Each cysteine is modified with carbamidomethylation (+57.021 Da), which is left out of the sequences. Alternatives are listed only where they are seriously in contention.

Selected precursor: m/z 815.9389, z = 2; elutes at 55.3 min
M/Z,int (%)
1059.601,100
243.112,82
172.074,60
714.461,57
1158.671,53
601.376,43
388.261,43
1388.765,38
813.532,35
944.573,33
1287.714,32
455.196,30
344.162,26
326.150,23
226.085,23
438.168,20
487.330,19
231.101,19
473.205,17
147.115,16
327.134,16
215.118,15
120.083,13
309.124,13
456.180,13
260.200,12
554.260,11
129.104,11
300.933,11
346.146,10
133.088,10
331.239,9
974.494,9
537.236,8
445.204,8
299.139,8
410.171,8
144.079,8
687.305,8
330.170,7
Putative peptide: NGATEVDMVINVGALK
Reliability: very high
Other candidates: none
Formula: C69H119N19O24S | Error: +14.5 ppm | Backbone bonds with an ion: 14 of 15 | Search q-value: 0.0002 | Protein match: Deoxyribose-phosphate aldolase (deoC, A0AAW8RDN6) | Neutral mass: 1629.863 Da | Residues whose order the peaks leave open: N1-G2
Ions assigned: y1-H2O at 129.104, a2 at 144.079, y1 at 147.115, b2 at 172.074, a3 at 215.118, b3-NH3 at 226.085, int TE at 231.101, b3 at 243.112, y2 at 260.200, b4-H2O at 326.150, b4-NH3 at 327.134, int TEV at 330.170, y3 at 331.239, b4 at 344.162, int VDM at 346.146, y4 at 388.261, b5-H2O at 455.196, b5-NH3 at 456.180, b5 at 473.205, y5 at 487.330, b6-H2O at 554.260, y6 at 601.376, b7 at 687.305, y7 at 714.461, y8 at 813.532, y9 at 944.573, y10 at 1059.601, y11 at 1158.671, y12 at 1287.714, y13 at 1388.765

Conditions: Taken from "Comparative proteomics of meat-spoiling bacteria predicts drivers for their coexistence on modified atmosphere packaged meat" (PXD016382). Recorded for this sample: material: bacterial cells; medium: meat simulation medium; time: exponential growth phase. Protease: trypsin. Acquisition details: instrument Q Exactive HF-X, fragmentation HCD.